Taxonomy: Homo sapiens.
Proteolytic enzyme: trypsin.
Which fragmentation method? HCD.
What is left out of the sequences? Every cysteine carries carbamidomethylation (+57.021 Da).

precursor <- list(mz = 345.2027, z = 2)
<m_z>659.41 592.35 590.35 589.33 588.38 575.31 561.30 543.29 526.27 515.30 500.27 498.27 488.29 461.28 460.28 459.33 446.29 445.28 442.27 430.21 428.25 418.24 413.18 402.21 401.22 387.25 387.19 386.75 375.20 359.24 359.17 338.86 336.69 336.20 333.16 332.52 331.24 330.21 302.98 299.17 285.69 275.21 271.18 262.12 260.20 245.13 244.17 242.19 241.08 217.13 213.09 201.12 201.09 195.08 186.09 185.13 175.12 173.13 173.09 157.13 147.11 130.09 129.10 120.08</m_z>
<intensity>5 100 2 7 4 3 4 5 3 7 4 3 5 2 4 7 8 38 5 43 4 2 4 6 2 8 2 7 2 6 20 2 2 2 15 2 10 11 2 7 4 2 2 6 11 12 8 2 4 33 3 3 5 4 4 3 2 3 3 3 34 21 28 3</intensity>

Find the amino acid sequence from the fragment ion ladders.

With a charge of 2+, the precursor at m/z 345.2027 amounts to 688.391 Da as a neutral molecule.

y series read C-terminus first; origin at water plus a proton (19.018):
y1 147.11: +128.09 = K
y2 260.20: +113.09 = L/I
y3 331.24: +71.04 = A
y4 445.28: +114.04 = N
y5 592.35: +147.07 = F
Final y -> MH+: 97.05 = P

b ions in order from the N-terminus, measured from a proton (1.007):
b2 245.13: +244.12 = a gap that may be F + P, or L/I + M (this step gives no order)
b3 359.17: +114.04 = N
b4 430.21: +71.04 = A
b5 543.29: +113.08 = L/I
End of the b ladder to MH+ - H2O: 128.10 = K

We match the spectrum to PFNALK, calculated mass 688.391 Da. Caveat: nothing in these steps tells L from I.

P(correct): 98%
Ion assignments: 592.35 (y(5)) | 430.21 (b(4)) | 445.28 (y(4)) | 147.11 (y(1)) | 217.13 (a(2)) | 129.10 (y(1)-H2O) | 130.09 (y(1)-NH3) | 359.17 (b(3)) | 333.16 (internal FNA) | 245.13 (b(2)) | 260.20 (y(2)) | 331.24 (y(3)) | 515.30 (a(5)) | 299.17 (internal NAL) | 402.21 (a(4)) | 262.12 (internal FN) | 543.29 (b(5)) | 428.25 (y(4)-NH3) | 413.18 (b(4)-NH3) | 186.09 (internal NA) | 157.13 (internal AL-CO) | 526.27 (b(5)-NH3) | 120.08 (F immonium) | 185.13 (internal AL) | 336.69 (parent-NH3 2+) | 242.19 (y(2)-H2O) | 336.20 (parent-H2O 2+)